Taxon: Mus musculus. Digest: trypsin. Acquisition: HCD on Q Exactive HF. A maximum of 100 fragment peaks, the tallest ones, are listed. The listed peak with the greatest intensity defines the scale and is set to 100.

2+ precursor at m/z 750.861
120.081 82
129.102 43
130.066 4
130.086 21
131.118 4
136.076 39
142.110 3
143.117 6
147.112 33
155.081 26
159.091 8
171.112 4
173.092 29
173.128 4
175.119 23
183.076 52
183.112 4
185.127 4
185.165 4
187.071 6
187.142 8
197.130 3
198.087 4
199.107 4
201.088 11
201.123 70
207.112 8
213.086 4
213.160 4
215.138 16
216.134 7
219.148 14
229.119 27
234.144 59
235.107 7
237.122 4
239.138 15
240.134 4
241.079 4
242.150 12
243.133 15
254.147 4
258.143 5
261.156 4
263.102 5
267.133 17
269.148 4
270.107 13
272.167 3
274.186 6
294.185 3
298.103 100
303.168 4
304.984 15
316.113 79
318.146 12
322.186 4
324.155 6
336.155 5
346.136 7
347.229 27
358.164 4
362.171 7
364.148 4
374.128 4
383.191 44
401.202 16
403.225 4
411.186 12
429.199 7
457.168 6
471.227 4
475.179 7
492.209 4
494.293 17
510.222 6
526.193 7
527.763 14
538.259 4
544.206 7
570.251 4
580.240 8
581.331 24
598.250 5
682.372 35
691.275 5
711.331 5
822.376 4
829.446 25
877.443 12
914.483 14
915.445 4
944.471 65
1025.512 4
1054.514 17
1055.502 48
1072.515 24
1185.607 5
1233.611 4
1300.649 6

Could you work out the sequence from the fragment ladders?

Given a precursor m/z of 750.861 and a charge of 2+, the neutral mass equals 1499.707 Da.

y ions: C-terminus first, starting mass water plus a proton (19.018):
y1 147.112: +128.094 = K
y2 234.144: +87.032 = S
y3 347.229: +113.085 = L/I
y4 494.293: +147.064 = F
y5 581.331: +87.038 = S
y6 682.372: +101.041 = T
y7 829.446: +147.074 = F
y8 944.471: +115.025 = a gap consistent with D
y9 1072.515: +128.044 = Q
y10 1185.607: +113.092 = L/I
y11 1300.649: +115.042 = D
What is left from the last y ion to MH+: 200.07 = possibly A + E

Take a proton (1.007) as the start and read the b series from the N-terminus:
b2 201.088: +200.081 = possibly A + E
b3 316.113: +115.025 = D
b4 429.199: +113.086 = L/I

Together the steps give {200.081}DLQ{115.025}FTSFLSK, with each open stretch written as its mass. Any L could be I.

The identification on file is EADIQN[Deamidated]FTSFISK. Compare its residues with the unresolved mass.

- EA: calculated 200.080, observed 200.081
- N[Deamidated]: calculated 115.027, observed 115.025
Its calculated mass is 1499.714 Da, and the precursor gives 1499.707.

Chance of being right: 99%
Peak assignments: imm. F (120.08) | y1-H2O (129.10) | y1-NH3 (130.09) | y1 (147.11) | a2 (173.09) | int(IS-CO) (173.13) | b2-H2O (183.08) | int(IS-H2O) (183.11) | int(AD) (187.07) | b2 (201.09) | int(IS) (201.12) | int(SF-CO) (207.11) | y2-H2O (216.13) | int(DI) (229.12) | y2 (234.14) | int(SF) (235.11) | int(IQ) (242.15) | int(N[Deamidated]F) (263.10) | b3-H2O (298.10) | b3 (316.11) | int(FTS-H2O) (318.15) | int(FTS) (336.16) | y3 (347.23) | int(N[Deamidated]FT) (364.15) | a4 (401.20) | b4-H2O (411.19) | b4 (429.20) | int(QN[Deamidated]FT) (492.21) | y4 (494.29) | y9-H2O^2 (527.76) | y5 (581.33) | y6 (682.37) | y7 (829.45) | y8 (944.47) | y9-H2O (1054.51) | y9-NH3 (1055.50) | y9 (1072.52) | y10 (1185.61) | y11 (1300.65)